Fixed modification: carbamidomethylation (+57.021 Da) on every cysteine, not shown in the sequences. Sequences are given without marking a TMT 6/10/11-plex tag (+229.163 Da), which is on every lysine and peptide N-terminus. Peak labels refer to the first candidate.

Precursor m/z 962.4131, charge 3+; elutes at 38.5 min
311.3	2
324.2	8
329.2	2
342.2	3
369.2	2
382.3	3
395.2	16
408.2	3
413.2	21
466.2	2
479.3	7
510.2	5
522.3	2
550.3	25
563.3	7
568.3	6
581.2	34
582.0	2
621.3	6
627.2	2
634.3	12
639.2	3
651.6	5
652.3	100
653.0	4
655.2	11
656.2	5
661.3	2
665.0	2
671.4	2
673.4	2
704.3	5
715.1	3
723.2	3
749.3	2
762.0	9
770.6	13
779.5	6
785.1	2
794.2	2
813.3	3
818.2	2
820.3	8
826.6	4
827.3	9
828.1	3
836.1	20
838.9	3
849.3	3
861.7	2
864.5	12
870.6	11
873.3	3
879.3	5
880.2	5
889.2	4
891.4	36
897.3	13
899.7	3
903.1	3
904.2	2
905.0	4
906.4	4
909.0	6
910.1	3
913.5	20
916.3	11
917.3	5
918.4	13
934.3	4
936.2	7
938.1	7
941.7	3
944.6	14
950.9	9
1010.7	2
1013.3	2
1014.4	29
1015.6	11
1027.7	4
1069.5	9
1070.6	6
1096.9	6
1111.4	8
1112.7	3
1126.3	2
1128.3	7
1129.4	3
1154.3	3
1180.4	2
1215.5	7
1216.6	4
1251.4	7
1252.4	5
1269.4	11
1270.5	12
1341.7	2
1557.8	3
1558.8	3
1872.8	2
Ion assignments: y8 (1014.4), b14++ (836.1), b13-H2O++ (770.6), b15-H2O++ (870.6), y8-H3PO4 (916.3), b8 (1069.5), b14-H2O++ or b14-NH3++ (827.3), y9-NH3 (1111.4), y9 (1128.3), y10 (1215.5), b13++ (779.5), y5 (621.3), b8 13C (1070.6), y16++ (909.0), b7 (906.4), y10 13C (1216.6), b13 (1557.8), b6 (849.3), b13 13C (1558.8), y9 13C (1129.4), b11 (1341.7), b4 (661.3)
Candidate sequences: {"GPNYTSGYGTNSELSNPS[+79.9663]ETESER": "tentative, 50%", "GPNYTSGYGTNSELSNPSETES[+79.9663]ER": "doubtful, 20%", "GPNYTSGYGTNSELSNPSET[+79.9663]ESER": "doubtful, 15%"}
The fragments leave the site open.
Observed mass: 2884.217 Da

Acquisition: The sample is from Homo sapiens. Sample details: strain: HEK293T; material: cells; extract: phosphopeptide enrichment (Fe-NTA); fraction: 3. Enzyme used for proteolysis: trypsin. Instrument: Orbitrap Fusion Lumos, CID. Expect fragment mass errors of up to 0.5 m/z.